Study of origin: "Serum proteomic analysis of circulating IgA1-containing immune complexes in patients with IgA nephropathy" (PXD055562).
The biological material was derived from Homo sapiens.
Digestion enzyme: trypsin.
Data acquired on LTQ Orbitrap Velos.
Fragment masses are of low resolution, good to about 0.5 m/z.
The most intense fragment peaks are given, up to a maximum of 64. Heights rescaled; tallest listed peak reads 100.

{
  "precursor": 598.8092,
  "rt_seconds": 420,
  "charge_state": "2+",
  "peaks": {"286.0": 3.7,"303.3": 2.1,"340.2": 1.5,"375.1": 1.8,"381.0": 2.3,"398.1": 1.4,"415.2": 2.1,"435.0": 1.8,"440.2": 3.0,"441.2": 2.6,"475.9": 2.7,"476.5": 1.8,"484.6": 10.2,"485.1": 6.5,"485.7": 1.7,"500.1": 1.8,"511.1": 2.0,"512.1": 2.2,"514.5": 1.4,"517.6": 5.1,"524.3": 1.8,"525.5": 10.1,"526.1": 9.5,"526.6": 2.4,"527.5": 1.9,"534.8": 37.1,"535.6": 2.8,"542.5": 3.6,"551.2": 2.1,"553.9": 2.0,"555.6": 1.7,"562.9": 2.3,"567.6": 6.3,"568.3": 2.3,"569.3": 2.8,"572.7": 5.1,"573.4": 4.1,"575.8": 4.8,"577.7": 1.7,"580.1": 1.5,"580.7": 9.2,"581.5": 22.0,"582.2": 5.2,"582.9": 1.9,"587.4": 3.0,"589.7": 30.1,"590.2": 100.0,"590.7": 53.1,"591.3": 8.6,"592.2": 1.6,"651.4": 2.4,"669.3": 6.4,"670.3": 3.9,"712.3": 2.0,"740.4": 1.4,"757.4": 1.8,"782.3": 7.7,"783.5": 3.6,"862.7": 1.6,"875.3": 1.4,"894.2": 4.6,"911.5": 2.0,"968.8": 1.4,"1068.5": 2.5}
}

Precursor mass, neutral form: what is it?
A neutral mass of 1195.604 Da follows from (m/z − 1.00728) × 2.

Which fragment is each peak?
ion	m/z
y3 +HRK	440.2
y4 +Q	568.3
y5 +T	669.3
y6 +I	782.3
y8^2+ +GE	484.6
b3 +NNG	286.0
b4 +E	415.2
b8	894.2
b9^2+ +R	525.5
y4-NH3	551.2
b5-NH3	511.1
precursor-H2O^2+	590.2
precursor-NH3^2+	590.7

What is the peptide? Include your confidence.
NNGEITQHRK - almost certain

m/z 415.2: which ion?
The peak at m/z 415.2 is the ion b4, which here means the first 4 residues (NNGE), charge 1+.

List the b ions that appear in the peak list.
b3, b4, b8 and b9.

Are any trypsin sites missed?
1: after R9.

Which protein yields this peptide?
C4b-binding protein alpha chain (C4BPA, P04003), residues 371 to 380.